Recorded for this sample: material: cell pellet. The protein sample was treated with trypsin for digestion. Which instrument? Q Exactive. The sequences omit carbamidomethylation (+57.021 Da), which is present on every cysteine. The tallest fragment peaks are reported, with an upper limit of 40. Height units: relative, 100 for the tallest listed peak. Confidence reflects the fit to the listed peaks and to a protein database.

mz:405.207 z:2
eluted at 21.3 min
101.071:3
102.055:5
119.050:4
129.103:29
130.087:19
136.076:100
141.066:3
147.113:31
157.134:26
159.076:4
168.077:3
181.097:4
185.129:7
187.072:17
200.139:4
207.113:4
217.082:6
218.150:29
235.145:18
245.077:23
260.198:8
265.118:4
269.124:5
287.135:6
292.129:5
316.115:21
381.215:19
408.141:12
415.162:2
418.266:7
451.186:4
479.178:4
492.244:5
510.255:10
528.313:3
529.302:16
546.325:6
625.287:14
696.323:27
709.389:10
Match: LADEYAK
Chance of being right: 99%
PTMs: none; Formula: C36H56N8O13; Neutral mass: 808.399 Da
Peaks accounted for:
101.071:3 (none)
102.055:5 (Imm-E)
119.050:4 (none)
129.103:29 (y1-H2O)
130.087:19 (y1-NH3)
136.076:100 (Imm-Y)
141.066:3 (none)
147.113:31 (y1)
157.134:26 (a2)
159.076:4 (AD-CO internal)
168.077:3 (none)
181.097:4 (none)
185.129:7 (b2)
187.072:17 (AD internal)
200.139:4 (y2-H2O)
207.113:4 (none)
217.082:6 (DE-CO internal)
218.150:29 (y2)
235.145:18 (none)
245.077:23 (DE internal)
260.198:8 (none)
265.118:4 (none)
269.124:5 (none)
287.135:6 (none)
292.129:5 (none)
316.115:21 (ADE internal)
381.215:19 (y3)
408.141:12 (DEY internal)
415.162:2 (none)
418.266:7 (none)
451.186:4 (none)
479.178:4 (ADEY internal)
492.244:5 (y4-H2O)
510.255:10 (y4)
528.313:3 (none)
529.302:16 (none)
546.325:6 (none)
625.287:14 (y5)
696.323:27 (y6)
709.389:10 (none)